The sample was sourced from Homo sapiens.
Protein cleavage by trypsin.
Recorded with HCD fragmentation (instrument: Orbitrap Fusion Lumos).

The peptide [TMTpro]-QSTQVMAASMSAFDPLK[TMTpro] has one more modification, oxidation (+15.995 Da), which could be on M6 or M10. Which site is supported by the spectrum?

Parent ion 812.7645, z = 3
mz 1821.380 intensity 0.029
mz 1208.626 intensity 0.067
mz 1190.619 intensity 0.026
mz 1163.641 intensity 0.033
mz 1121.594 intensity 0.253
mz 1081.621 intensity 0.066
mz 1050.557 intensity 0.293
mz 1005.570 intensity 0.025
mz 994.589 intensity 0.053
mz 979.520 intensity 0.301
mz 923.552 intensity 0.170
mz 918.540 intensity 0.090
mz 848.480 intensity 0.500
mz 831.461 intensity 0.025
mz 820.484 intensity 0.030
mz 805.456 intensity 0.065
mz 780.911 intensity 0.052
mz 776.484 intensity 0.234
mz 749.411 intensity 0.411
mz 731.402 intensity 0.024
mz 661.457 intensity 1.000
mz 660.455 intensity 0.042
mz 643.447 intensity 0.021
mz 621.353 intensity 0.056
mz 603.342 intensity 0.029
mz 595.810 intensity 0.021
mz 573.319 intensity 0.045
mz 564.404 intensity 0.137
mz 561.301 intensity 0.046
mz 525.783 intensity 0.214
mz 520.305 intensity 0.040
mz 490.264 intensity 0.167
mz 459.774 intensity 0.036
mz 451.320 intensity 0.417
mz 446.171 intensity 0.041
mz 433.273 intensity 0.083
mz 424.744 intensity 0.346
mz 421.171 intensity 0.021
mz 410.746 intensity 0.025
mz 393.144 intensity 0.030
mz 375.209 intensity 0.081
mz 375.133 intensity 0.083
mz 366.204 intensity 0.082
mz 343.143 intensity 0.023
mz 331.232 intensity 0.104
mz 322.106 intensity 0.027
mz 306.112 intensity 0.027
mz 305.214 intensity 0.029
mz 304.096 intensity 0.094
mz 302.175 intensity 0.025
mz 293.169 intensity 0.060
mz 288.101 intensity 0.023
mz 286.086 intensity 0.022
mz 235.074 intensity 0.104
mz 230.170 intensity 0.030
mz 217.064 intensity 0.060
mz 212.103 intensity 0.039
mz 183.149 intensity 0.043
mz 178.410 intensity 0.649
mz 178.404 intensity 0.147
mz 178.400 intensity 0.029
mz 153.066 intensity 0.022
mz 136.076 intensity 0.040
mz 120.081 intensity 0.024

The site turns out to be M10: [TMTpro]-QSTQVMAASM[Oxidation]SAFDPLK[TMTpro]. It is M10, and not M6, that fits b6+ at 979.520, b7+ at 1050.557 and b8+ at 1121.594.

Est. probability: 0.99
Fragment assignments: immonium F at 120.081, SM[Oxidation]-H2O internal at 217.064, SM[Oxidation] internal at 235.074, ASM[Oxidation]-H2O internal at 288.101, SM[Oxidation]S-H2O internal at 304.096, intact tag at 305.214, ASM[Oxidation] internal at 306.112, SM[Oxidation]S internal at 322.106, y3++ at 331.232, ASM[Oxidation]S internal at 393.144, SAFD internal at 421.171, b1+ at 433.273, y1+ at 451.320, b2+ at 520.305, y2+ at 564.404, b3-H2O+ at 603.342, b3+ at 621.353, y3-H2O+ at 643.447, y3+ at 661.457, b4-H2O+ at 731.402, b4+ at 749.411, y4+ at 776.484, a5+ at 820.484, b5-NH3+ at 831.461, b5+ at 848.480, y5+ at 923.552, b6+ at 979.520, y6+ at 994.589, b7+ at 1050.557, y7+ at 1081.621, b8+ at 1121.594, b9-H2O+ at 1190.619, b9+ at 1208.626